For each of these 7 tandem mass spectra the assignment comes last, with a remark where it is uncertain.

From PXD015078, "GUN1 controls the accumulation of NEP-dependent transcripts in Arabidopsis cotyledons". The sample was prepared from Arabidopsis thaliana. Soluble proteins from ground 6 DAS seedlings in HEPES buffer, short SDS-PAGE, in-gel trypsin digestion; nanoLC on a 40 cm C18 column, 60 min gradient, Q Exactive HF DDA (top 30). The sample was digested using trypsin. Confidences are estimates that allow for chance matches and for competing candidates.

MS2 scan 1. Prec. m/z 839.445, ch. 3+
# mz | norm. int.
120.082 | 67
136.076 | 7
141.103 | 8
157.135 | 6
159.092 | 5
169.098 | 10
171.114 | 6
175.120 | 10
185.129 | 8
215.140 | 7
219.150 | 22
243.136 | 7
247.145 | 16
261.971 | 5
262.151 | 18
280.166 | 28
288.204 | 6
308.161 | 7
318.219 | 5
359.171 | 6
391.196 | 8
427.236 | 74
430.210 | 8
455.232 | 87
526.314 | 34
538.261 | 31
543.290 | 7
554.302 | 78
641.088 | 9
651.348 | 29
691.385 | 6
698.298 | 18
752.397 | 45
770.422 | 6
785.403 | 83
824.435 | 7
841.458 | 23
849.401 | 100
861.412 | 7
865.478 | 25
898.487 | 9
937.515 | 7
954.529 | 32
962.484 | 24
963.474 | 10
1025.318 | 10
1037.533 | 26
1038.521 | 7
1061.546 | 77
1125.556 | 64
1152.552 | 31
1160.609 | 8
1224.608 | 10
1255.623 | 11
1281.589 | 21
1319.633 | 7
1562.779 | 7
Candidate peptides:
  LALNPFGQIPALEDGDLTLFESR: confident, 99%
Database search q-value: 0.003
Assigned peaks: 175.120 [y(1)], 262.151 [y(2)], 391.196 [y(3)], 538.261 [y(4)], 651.348 [y(5)], 752.397 [y(6)], 865.478 [y(7)], 1037.533 [y(9)], 1152.552 [y(10)], 1281.589 [y(11)], 1562.779 [y(14)], 185.129 [b(2)], 841.458 [b(8)], 954.529 [b(9)], 962.484 [y(8)-H2O], 963.474 [y(8)-NH3], 824.435 [b(8)-NH3], 937.515 [b(9)-NH3], 157.135 [a(2)], 359.171 [int NPF], 430.210 [int PFGQ], 543.290 [int PFGQI], 120.082 [immonium F]

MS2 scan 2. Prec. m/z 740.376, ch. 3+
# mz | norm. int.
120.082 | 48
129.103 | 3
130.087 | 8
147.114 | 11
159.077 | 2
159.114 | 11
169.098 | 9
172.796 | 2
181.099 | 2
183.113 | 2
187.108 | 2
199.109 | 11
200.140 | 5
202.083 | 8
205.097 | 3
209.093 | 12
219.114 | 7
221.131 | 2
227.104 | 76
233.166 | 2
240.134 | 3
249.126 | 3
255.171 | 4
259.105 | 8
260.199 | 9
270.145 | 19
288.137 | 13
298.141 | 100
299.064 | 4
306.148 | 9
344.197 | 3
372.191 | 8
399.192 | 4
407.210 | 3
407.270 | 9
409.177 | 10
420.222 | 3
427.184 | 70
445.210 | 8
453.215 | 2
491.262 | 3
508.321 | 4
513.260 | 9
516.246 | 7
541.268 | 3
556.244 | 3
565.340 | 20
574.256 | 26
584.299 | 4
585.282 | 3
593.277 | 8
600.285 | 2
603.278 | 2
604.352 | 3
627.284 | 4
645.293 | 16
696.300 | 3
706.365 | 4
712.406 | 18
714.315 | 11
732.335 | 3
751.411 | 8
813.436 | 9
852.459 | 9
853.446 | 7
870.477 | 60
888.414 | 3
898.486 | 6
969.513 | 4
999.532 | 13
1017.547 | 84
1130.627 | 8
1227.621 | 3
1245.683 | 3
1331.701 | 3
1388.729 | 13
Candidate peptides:
  [Formyl]-TPAEFASVGSNIFGTFGTFLK: probable, 90%
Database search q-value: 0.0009
Assigned peaks: 147.114 [y(1)], 260.199 [y(2)], 407.270 [y(3)], 508.321 [y(4)], 565.340 [y(5)], 712.406 [y(6)], 870.477 [y(8)], 1017.547 [y(9)], 1130.627 [y(10)], 1331.701 [y(12)], 1388.729 [y(13)], 227.104 [b(2)], 298.141 [b(3)], 427.184 [b(4)], 574.256 [b(5)], 645.293 [b(6)], 732.335 [b(7)], 888.414 [b(9)], 129.103 [y(1)-H2O], 130.087 [y(1)-NH3], 852.459 [y(8)-H2O], 853.446 [y(8)-NH3], 999.532 [y(9)-H2O], 209.093 [b(2)-H2O], 409.177 [b(4)-H2O], 556.244 [b(5)-H2O], 627.284 [b(6)-H2O], 714.315 [b(7)-H2O], 199.109 [a(2)], 270.145 [a(3)], 399.192 [a(4)], 159.077 [int AS], 159.114 [int SV-CO], 169.098 [int PA], 187.108 [int SV], 202.083 [int SN], 205.097 [int FG], 219.114 [int FA], 221.131 [int TF-CO], 249.126 [int TF], 259.105 [int GSN], 288.137 [int FAS-H2O], 306.148 [int FAS], 372.191 [int GSNI], 445.210 [int PAEF], 453.215 [int FGTF], 516.246 [int PAEFA], 603.278 [int PAEFAS], 120.082 [immonium F]

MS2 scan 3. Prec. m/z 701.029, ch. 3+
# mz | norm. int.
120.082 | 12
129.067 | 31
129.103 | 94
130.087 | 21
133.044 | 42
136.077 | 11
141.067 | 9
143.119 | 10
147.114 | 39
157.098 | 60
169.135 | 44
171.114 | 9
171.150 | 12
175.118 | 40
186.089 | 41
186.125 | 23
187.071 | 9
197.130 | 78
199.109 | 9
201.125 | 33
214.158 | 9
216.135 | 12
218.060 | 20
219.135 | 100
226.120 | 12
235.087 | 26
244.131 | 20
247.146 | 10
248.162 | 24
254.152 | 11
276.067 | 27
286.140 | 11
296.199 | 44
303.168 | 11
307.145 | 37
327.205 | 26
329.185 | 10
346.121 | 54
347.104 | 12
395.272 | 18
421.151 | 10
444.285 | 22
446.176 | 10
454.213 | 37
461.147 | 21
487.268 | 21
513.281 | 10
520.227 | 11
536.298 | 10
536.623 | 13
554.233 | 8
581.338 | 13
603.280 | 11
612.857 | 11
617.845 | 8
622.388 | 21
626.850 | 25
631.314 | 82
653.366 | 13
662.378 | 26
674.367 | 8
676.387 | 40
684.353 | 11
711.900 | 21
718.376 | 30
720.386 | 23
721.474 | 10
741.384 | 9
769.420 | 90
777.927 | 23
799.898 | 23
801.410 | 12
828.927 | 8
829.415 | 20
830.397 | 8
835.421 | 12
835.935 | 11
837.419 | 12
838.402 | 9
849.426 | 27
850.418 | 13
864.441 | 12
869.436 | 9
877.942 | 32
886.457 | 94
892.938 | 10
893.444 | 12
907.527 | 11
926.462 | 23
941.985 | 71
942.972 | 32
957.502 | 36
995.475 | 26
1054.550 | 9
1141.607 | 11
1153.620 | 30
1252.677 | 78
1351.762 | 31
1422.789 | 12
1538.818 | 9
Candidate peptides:
  VGSS[Formyl]SGKPTKPVVVADC[Carbamidomethyl]GQLS: possible, 40%
  VGSSS[Formyl]GKPTKPVVVADC[Carbamidomethyl]GQLS: possible, 40%
Positional isomers that this scan does not fully resolve.
Assigned peaks (best match): 219.135 [y(2)], 157.098 [b(2)], 244.131 [b(3)], 631.314 [b(7)], 829.415 [b(9)], 957.502 [b(10)], 1054.550 [b(11)], 1153.620 [b(12)], 1252.677 [b(13)], 626.850 [b(13)++], 1351.762 [b(14)], 676.387 [b(14)++], 1422.789 [b(15)], 711.900 [b(15)++], 769.420 [b(16)++], 849.426 [b(17)++], 877.942 [b(18)++], 941.985 [b(19)++], 201.125 [y(2)-H2O], 329.185 [y(3)-H2O], 226.120 [b(3)-H2O], 307.145 [b(7)-H2O++], 617.845 [b(13)-H2O++], 869.436 [b(18)-NH3++], 129.103 [a(2)], 216.135 [a(3)], 801.410 [a(9)], 143.119 [int VA-CO], 169.135 [int PV-CO], 171.114 [int VA], 186.089 [int GQ], 186.125 [int GK], 187.071 [int AD], 197.130 [int PV], 199.109 [int PT], 218.060 [int C[Carbamidomethyl]G], 276.067 [int DC[Carbamidomethyl]], 286.140 [int VAD], 296.199 [int PVV], 327.205 [int KPT], 346.121 [int C[Carbamidomethyl]GQ], 347.104 [int ADC[Carbamidomethyl]], 461.147 [int DC[Carbamidomethyl]GQ], 133.044 [immonium C(cam)]

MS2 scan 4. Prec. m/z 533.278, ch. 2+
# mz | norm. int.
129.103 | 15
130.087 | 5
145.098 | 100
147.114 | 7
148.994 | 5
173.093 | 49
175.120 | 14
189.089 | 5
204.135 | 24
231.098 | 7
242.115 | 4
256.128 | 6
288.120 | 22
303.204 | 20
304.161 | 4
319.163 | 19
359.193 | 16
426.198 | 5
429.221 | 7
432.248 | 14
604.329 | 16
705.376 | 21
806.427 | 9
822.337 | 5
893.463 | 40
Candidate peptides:
  TASTTATIDGK: confident, 99%
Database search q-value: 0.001
Assigned peaks: 147.114 [y(1)], 204.135 [y(2)], 319.163 [y(3)], 432.248 [y(4)], 604.329 [y(6)], 705.376 [y(7)], 806.427 [y(8)], 893.463 [y(9)], 173.093 [b(2)], 129.103 [y(1)-H2O], 130.087 [y(1)-NH3], 242.115 [b(3)-H2O], 145.098 [a(2)], 189.089 [int ST]

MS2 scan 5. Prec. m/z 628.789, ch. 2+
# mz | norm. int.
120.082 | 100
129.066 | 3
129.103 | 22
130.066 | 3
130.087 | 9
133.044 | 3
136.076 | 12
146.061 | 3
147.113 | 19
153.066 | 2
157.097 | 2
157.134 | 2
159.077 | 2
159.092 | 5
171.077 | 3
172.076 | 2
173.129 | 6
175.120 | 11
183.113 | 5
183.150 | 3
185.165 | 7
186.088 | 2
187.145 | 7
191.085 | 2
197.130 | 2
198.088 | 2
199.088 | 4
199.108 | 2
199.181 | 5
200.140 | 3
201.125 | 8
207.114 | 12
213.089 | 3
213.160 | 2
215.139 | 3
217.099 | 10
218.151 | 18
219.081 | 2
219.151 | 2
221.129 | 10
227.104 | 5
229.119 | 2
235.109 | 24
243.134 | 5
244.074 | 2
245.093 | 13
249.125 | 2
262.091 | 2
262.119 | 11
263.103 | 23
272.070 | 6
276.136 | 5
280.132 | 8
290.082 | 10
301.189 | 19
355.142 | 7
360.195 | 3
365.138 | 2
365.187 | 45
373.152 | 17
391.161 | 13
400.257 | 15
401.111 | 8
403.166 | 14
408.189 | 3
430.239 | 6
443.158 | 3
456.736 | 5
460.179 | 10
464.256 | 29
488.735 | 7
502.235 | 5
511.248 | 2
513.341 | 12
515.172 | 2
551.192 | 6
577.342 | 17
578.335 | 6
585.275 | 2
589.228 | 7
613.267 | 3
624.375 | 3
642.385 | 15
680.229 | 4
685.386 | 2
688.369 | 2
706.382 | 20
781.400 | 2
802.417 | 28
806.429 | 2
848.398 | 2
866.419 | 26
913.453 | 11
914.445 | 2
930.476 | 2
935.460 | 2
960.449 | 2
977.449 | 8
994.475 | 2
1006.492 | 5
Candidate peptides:
  [Formyl]-SFQC[Carbamidomethyl]ELVM[Oxidation]AK: likely, 75%
  S[Formyl]FQC[Carbamidomethyl]ELVM[Oxidation]AK: unlikely, 15%
Positional isomers that this scan does not fully resolve.
Assigned peaks (best match): 147.113 [y(1)], 218.151 [y(2)], 365.187 [y(3)], 464.256 [y(4)], 577.342 [y(5)], 706.382 [y(6)], 866.419 [y(7)], 994.475 [y(8)], 263.103 [b(2)], 391.161 [b(3)], 551.192 [b(4)], 680.229 [b(5)], 129.103 [y(1)-H2O], 130.087 [y(1)-NH3], 200.140 [y(2)-H2O], 201.125 [y(2)-NH3], 301.189 [y(3)-CH4SO], 400.257 [y(4)-CH4SO], 513.341 [y(5)-CH4SO], 642.385 [y(6)-CH4SO], 688.369 [y(6)-H2O], 802.417 [y(7)-CH4SO], 848.398 [y(7)-H2O], 930.476 [y(8)-CH4SO], 977.449 [y(8)-NH3], 488.735 [y(8)-H2O++], 245.093 [b(2)-H2O], 373.152 [b(3)-H2O], 235.109 [a(2)], 185.165 [int LV-CO], 191.085 [int M[Oxidation]A-CO], 213.160 [int LV], 215.139 [int EL-CO], 219.081 [int M[Oxidation]A], 243.134 [int EL], 272.070 [int C[Carbamidomethyl]E-H2O], 276.136 [int FQ], 290.082 [int C[Carbamidomethyl]E], 360.195 [int LVM[Oxidation]], 403.166 [int C[Carbamidomethyl]EL], 502.235 [int C[Carbamidomethyl]ELV], 120.082 [immonium F], 133.044 [immonium C(cam)]

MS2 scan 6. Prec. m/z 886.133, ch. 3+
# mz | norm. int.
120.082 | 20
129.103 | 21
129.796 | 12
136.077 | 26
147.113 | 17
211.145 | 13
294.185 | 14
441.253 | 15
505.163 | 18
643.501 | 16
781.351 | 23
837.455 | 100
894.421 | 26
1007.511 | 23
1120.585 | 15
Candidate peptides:
  EHTDAGGIILLLQDDQVPGLEFFK via the M+1 peak: probable, 90%
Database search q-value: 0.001
Assigned peaks: 147.113 [y(1)], 294.185 [y(2)], 441.253 [y(3)], 837.455 [y(7)], 781.351 [b(8)], 894.421 [b(9)], 1007.511 [b(10)], 1120.585 [b(11)], 129.103 [y(1)-H2O], 120.082 [immonium F]

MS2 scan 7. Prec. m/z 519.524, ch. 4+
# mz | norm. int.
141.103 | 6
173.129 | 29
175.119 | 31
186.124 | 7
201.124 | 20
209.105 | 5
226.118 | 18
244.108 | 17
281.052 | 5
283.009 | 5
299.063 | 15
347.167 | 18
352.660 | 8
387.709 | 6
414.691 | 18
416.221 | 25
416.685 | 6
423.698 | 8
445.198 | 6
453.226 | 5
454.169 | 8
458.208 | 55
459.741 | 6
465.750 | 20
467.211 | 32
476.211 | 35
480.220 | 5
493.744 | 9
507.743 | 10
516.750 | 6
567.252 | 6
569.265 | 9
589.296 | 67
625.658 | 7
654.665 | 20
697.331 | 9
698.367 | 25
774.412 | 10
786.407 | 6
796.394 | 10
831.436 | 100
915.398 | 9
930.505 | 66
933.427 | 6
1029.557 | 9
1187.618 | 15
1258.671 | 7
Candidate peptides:
  LSGGDHIHAGTVVGK[Carbamidomethyl]LEGDR: probable, 90%
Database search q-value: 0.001
Assigned peaks: 175.119 [y(1)], 347.167 [y(3)], 476.211 [y(4)], 589.296 [y(5)], 774.412 [y(6)], 387.709 [y(6)++], 831.436 [y(7)], 416.221 [y(7)++], 930.505 [y(8)], 465.750 [y(8)++], 1029.557 [y(9)], 1187.618 [y(11)], 1258.671 [y(12)], 698.367 [y(13)++], 625.658 [y(18)+++], 654.665 [y(19)+++], 201.124 [b(2)], 567.252 [b(6)], 458.208 [y(4)-H2O], 173.129 [a(2)], 209.105 [int HA]